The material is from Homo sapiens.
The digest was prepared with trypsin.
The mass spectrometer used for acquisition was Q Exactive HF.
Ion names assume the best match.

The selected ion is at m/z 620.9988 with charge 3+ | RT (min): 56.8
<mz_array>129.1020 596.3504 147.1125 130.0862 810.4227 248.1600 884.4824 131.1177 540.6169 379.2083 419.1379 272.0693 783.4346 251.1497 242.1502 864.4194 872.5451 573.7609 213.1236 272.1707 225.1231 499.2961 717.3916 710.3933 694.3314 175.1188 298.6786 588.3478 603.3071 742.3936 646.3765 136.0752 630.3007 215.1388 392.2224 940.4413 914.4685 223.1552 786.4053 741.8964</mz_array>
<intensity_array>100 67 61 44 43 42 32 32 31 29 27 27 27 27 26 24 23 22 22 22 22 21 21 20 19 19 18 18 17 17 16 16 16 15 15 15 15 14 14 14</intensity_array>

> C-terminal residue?
Lysine, written K.

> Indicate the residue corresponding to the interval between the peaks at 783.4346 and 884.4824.
The gap comes to 101.0478. The residue that fits is threonine (T), residue mass 101.0477.

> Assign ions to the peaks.
129.1020: y1-H2O | 147.1125: y1 | 130.0862: y1-NH3 | 810.4227: y13++ | 248.1600: y2 | 884.4824: y7 | 540.6169: y13+++ | 379.2083: b3 | 783.4346: y6 | 251.1497: int HL | 242.1502: b2 | 864.4194: b7 | 225.1231: b2-NH3 | 694.3314: b11++ | 742.3936: y12++ isotope | 646.3765: y5 | 215.1388: int LT | 392.2224: y6++ | 223.1552: int HL-CO | 741.8964: y12++

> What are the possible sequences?
LQHLENELTHD(+57.02)IITK [fairly confident] / LQHLENELTH(+57.02)DIITK [doubtful]